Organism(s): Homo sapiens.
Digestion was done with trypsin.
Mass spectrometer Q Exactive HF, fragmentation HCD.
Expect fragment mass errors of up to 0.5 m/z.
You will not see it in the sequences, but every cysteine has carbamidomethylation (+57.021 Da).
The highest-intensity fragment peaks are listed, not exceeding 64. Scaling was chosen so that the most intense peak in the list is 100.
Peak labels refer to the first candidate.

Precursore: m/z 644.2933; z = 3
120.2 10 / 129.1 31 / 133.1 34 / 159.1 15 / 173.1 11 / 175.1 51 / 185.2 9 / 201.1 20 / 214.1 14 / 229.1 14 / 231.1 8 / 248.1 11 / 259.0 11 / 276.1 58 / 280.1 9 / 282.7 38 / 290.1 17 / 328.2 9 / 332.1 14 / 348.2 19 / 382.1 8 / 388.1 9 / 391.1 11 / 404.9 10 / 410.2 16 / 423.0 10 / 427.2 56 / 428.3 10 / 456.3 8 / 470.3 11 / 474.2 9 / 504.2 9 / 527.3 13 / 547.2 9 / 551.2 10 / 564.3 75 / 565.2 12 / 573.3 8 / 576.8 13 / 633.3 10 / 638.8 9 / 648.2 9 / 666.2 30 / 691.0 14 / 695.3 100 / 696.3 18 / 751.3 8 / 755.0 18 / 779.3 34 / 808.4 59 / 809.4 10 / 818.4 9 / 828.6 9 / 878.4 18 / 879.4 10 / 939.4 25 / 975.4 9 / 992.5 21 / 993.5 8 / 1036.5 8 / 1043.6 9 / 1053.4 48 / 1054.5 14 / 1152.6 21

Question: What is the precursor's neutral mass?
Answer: From (m/z − 1.00728) × 3 we get 1929.858 Da.

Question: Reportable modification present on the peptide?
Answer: No, nothing to report.

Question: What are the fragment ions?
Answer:
175.1: y1
290.1: y2
427.2: y3
214.1: y3(2+)
564.3: y4
282.7: y4(2+)
695.3: y5
348.2: y5(2+)
808.4: y6
404.9: y6(2+)
939.4: y7
470.3: y7(2+)
1053.4: y8
527.3: y8(2+)
1152.6: y9
576.8: y9(2+)
633.3: y10(2+)
691.0: y11(2+)
755.0: y12(2+)
828.6: y13(2+)
551.2: b4
666.2: b5
779.3: b6
878.4: b7
992.5: b8
410.2: y3-NH3
547.2: y4-NH3
1036.5: y8-NH3
248.1: a2
276.1: b2 or b4(2+)
120.2: Imm-F
428.3: y3 isotope
565.2: y4 isotope
696.3: y5 isotope
809.4: y6 isotope
879.4: b7 isotope
993.5: b8 isotope
1054.5: y8 isotope

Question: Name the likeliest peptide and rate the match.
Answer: DCFKDIVNMLMHHDR (confident, 99%)

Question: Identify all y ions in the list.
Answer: y1, y2, y3, y4, y5, y6, y7, y8, y9, y10, y11, y12 and y13.